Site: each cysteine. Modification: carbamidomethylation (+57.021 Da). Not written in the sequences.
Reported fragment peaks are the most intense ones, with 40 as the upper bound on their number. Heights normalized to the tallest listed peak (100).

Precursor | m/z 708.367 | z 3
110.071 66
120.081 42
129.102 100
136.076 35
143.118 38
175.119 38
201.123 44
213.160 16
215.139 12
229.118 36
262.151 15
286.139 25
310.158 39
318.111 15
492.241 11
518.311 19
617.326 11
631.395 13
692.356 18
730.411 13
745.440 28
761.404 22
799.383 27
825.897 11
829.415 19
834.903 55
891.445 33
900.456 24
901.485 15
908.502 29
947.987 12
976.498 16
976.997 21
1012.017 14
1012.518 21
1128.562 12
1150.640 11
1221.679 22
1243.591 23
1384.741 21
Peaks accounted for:
175.119 y(1)
262.151 y(2)
492.241 y(4)
692.356 y(6)
829.415 y(7)
900.456 y(8)
1128.562 y(10)
1243.591 y(11)
799.383 y(12) 2+
834.903 y(13) 2+
891.445 y(14) 2+
947.987 y(15) 2+
229.118 b(2)
825.897 y(13)-H2O 2+
201.123 a(2)
213.160 VI internal
110.071 imm. H
Putative peptide: EVIIAK[+226.0776]DEVAHTVTESR
ID confidence: 90%
Calculated monoisotopic mass: 2122.0729 Da
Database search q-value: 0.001
Source protein: RAC-beta serine/threonine-protein kinase (AKT2, P31751)
Protein positions: 186-202
Protein's organism: Homo sapiens
Observed mass: 2122.079 Da
Probable co-eluting peptide: VADMALHYANKYNIMLVR, 3+, precursor 708.04. Ions: b(3) 286.139, y(4) 518.311, y(5) 631.395, y(6) 745.440, y(7) 908.502, y(9) 1150.640, y(10) 1221.679, y(11) 1384.741

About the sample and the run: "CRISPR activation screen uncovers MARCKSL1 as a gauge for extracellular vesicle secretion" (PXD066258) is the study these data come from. The sample was sourced from Homo sapiens. Enzymatic digestion was performed using trypsin. The fragments were produced by HCD.